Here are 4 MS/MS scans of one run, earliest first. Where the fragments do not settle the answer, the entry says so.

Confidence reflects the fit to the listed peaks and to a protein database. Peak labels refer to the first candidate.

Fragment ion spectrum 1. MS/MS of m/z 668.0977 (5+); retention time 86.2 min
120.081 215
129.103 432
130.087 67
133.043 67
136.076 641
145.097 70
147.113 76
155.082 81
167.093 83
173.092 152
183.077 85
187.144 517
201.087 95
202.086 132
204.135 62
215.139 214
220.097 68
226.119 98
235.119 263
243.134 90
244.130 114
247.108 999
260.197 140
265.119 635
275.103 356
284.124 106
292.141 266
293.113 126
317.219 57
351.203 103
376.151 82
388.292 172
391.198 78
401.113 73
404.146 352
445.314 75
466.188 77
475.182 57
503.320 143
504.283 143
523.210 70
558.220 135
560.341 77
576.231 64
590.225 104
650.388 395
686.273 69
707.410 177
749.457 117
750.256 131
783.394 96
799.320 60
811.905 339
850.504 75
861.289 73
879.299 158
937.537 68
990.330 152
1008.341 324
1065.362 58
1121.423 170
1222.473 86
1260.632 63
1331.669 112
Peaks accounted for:
y1	147.113
y2	260.197
y3	388.292
y4	503.320
y5	650.388
y6	749.457
y7	850.504
y8	937.537
y10	1260.632
y11	1331.669
y13++	811.905
b2	293.113
y1-H2O	129.103
y1-NH3	130.087
b2-H2O	275.103
b3-H2O	404.146
b4-H2O	475.182
b5-H2O	576.231
a2	265.119
internal FDK	391.198
internal FDKL	504.283
internal PH(cam)AC(cam)	523.210
internal PH(cam)AC(cam)Y	686.273
imm(F)	120.081
imm(C(cam))	133.043
imm(Y)	136.076
Assignment: EYEATLEEC(cam)C(cam)AKDDPH(cam)AC(cam)YSTVFDKLK, probability 0.20 / EYEATLEEC(cam)C(cam)AK(cam)DDPHAC(cam)YSTVFDKLK, probability 0.15 / something unlisted, probability 0.65

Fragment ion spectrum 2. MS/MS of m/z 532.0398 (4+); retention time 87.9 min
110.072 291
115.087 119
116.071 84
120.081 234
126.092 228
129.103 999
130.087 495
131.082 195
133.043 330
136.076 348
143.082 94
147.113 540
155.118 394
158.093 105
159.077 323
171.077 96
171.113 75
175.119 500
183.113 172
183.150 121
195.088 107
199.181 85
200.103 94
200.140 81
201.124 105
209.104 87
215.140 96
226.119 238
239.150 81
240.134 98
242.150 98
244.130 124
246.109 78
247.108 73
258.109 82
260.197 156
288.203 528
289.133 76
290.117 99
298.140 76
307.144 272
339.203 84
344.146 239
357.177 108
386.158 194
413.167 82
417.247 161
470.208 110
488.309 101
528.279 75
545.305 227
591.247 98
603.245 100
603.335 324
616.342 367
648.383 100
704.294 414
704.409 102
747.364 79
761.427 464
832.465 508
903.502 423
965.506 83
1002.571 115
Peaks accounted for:
y1	175.119
y6	704.409
y7	761.427
y8	832.465
y9	903.502
y10	1002.571
b2	159.077
b3	246.109
y1-NH3	158.093
y3-NH3++	200.140
a2	131.082
internal AAG	200.103
internal VAA	242.150
imm(H)	110.072
Assignment: TGSTEVGHLIQVAAGSSNLKR, probability 0.90
Molecular formula: C89H153N29O31 | Monoisotopic mass: 2124.1287 Da | Backbone bonds with an ion: 8 of 20 | Residues whose order the peaks leave open: T1-G2, T4-Q11, S16-K20

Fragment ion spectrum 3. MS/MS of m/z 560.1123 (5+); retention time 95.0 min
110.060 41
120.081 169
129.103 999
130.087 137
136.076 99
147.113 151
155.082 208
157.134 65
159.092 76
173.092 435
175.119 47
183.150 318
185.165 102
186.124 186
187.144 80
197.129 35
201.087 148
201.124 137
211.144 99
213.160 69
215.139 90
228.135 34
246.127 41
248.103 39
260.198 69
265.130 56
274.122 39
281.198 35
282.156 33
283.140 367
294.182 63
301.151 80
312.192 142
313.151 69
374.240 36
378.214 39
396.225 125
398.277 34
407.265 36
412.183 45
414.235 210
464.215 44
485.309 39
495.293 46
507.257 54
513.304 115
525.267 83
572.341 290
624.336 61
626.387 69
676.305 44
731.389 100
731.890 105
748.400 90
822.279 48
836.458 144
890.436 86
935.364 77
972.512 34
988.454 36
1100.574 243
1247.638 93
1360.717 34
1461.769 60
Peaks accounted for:
y1	147.113
y2	260.198
y3	374.240
y5	572.341
y8	972.512
y9	1100.574
y10	1247.638
y11	1360.717
y12	1461.769
y12++	731.389
y14++	836.458
b2	201.087
y1-H2O	129.103
y1-NH3	130.087
a2	173.092
internal PIT-H2O	294.182
internal N(deam)GK	301.151
internal PIT	312.192
internal PTN	313.151
internal GKLV	398.277
internal IN(deam)GK	414.235
imm(F)	120.081
y12++ isotope	731.890
Assignment: AENGKLVIN(deam)GKPITIFQERDPTNIK, probability 0.45 / AEN(deam)GKLVINGKPITIFQERDPTNIK, probability 0.35 / something unlisted, probability 0.20

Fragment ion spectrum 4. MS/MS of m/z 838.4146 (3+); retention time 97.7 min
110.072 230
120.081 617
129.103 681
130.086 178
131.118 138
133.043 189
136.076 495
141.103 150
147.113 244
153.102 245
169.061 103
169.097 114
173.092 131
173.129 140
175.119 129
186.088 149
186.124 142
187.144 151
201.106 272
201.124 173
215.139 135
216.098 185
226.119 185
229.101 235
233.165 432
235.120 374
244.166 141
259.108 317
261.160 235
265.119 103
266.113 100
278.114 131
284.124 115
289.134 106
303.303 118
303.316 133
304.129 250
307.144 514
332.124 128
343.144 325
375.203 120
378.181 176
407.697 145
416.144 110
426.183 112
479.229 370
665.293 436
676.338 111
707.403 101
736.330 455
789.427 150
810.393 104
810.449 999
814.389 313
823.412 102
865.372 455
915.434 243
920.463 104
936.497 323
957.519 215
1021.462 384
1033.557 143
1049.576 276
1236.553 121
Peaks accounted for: nothing assigned
Assignment: no confident match

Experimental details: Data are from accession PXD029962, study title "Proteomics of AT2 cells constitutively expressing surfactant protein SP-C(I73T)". The sample derives from Mus musculus. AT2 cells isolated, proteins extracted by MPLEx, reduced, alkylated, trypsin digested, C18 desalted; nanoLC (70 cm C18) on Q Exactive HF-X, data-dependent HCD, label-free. Conditions of this sample: strain: C57BL/6J; material: isolated lung alveolar type 2 cells; genotype: wild type (WT/CreERT). For digestion, trypsin was used. Ion dissociation was performed by HCD.